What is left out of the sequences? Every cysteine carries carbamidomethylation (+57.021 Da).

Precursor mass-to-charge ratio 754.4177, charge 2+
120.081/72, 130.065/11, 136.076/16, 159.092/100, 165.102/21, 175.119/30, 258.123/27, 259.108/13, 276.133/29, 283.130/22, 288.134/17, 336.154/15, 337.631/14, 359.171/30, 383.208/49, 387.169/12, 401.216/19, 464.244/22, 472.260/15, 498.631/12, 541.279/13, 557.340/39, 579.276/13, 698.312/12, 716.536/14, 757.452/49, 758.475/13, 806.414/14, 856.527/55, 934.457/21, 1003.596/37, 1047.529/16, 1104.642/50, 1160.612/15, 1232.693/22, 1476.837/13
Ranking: {"FQQTFVTVPATIR": "very strong, 99%"}
Mass error: +0.9 ppm; Explained intensity: 48%; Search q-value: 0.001; Protein: Peroxidase (OLEA9_A069623, A0A8S0PWW1); Order taken from the database: F1-Q2, T7-V8, P9-I12
Matched peaks: y1 175.119; y5 557.340; y7 757.452; y8 856.527; y9 1003.596; y10 1104.642; y11 1232.693; b2 276.133; b2-H2O 258.123; b2-NH3 259.108; b3-NH3 387.169; b8-NH3 934.457; immonium F 120.081

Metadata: Source organism: Olea europaea subsp. europaea. The sample: strain: cultivar Galega vulgar, embryogenic line; material: conditioned culture medium (secretome). Peptides were produced with trypsin as the protease. Mass spectrometer used: Orbitrap Exploris 240.